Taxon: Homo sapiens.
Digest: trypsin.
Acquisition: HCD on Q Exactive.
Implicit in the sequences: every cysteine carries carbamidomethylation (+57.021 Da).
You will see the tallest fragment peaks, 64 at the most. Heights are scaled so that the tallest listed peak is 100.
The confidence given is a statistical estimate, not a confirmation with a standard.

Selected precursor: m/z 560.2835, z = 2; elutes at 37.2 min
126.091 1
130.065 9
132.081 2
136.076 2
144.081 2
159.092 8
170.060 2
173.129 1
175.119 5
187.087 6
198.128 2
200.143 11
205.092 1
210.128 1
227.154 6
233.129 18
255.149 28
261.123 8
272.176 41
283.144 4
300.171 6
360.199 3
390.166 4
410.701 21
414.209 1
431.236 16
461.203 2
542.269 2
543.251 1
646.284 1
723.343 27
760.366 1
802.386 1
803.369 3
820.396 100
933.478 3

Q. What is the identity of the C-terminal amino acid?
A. That is arginine (R).

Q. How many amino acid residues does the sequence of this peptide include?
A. 9 residues long.

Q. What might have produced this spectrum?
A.
  WLPYEAGQR - very high, 99%

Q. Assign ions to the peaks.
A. 136.076: imm(Y); 159.092: imm(W); 175.119: y1; 233.129: internal-PY-CO; 261.123: internal-PY; 272.176: a2; 300.171: b2; 360.199: y3; 390.166: internal-PYE; 410.701: y7^2; 414.209: y4-NH3; 431.236: y4; 461.203: internal-PYEA; 543.251: y5-NH3; 646.284: internal-PYEAGQ; 723.343: y6; 760.366: b6; 802.386: y7-H2O; 803.369: y7-NH3; 820.396: y7; 933.478: y8